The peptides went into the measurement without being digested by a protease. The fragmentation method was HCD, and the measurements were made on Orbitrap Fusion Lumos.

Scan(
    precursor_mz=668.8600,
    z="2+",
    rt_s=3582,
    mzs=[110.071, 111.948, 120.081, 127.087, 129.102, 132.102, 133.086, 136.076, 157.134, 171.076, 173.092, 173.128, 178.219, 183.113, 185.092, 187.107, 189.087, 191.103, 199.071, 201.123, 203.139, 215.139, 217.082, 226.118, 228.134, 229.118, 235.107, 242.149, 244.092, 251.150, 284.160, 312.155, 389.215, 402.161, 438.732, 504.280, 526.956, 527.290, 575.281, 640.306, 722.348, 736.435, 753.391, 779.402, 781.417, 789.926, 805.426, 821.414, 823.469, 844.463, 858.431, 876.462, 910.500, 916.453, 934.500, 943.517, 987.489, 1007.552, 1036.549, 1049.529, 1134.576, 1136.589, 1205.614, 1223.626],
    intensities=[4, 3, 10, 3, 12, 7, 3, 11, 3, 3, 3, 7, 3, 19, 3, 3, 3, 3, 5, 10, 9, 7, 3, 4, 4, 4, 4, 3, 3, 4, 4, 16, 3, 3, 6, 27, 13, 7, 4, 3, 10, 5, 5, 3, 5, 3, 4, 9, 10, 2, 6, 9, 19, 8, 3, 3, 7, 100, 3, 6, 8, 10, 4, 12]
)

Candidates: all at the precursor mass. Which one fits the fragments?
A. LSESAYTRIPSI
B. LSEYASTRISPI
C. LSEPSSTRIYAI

Best fit: C

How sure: 99%
Matched peaks: 132.10: y1; 203.14: y2; 736.44: y6; 823.47: y7; 910.50: y8; 1007.55: y9; 504.28: y9^2; 1136.59: y10; 1223.63: y11; 201.12: b2; 858.43: b8; 1134.58: b10; 1205.61: b11; 183.11: b2-H2O; 312.16: b3-H2O; 173.13: a2; 171.08: internal ST-H2O; 185.09: internal PS; 189.09: internal ST; 199.07: internal SE-H2O; 217.08: internal SE; 235.11: internal YA; 136.08: Imm-Y